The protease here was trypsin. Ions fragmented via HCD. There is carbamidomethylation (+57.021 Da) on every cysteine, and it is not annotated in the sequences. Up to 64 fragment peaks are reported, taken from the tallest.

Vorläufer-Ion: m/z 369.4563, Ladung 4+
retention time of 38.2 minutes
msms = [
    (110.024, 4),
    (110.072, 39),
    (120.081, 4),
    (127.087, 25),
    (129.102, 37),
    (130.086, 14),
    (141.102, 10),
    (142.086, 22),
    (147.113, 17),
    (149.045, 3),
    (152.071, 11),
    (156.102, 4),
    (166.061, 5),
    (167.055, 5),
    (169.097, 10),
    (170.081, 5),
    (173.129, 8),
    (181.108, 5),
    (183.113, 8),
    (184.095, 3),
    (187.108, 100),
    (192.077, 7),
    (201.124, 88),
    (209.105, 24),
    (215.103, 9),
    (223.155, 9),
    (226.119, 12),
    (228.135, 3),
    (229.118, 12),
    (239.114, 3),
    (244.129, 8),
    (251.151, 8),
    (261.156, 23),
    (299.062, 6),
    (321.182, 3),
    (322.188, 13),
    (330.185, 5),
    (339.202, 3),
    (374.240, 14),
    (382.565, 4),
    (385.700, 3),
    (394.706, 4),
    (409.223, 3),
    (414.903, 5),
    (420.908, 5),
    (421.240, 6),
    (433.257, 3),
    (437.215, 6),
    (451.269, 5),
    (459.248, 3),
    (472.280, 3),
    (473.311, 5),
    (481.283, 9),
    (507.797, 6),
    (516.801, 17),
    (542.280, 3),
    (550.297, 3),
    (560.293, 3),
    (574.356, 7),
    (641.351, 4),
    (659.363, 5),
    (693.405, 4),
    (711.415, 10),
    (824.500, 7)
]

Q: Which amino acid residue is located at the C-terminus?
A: The residue is lysine (K).

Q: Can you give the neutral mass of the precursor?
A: That works out to 1473.796 Da: (m/z − 1.00728) × 4.

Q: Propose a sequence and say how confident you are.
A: DVDLAHIHTVINK
Estimated confidence: 99%
Could also be: none

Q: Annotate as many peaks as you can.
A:
imm. H 110.072
y1-H2O 129.102
y1-NH3 130.086
y1 147.113
int TV-CO 173.129
int AH-CO 181.108
int TV-H2O 183.113
a2 187.108
int TV 201.124
int AH 209.105
b2 215.103
int HI-CO 223.155
int IN 228.135
int DL 229.118
int HT 239.114
y2-NH3 244.129
int HI 251.151
y2 261.156
int LAH 322.188
y3 374.240
y10 3+ 382.565
y11 3+ 420.908
y11 3+ iso1 421.240
int DLAH 437.215
int IHTV 451.269
int AHIH 459.248
y8-H2O 2+ 472.280
y4 473.311
y8 2+ 481.283
y9-H2O 2+ 507.797
y9 2+ 516.801
b10-H2O 2+ 542.280
y5 574.356
y6-H2O 693.405
y6 711.415
y7 824.500

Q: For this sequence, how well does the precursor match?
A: The theoretical m/z is 369.4558, which gives an error of +1.4 ppm.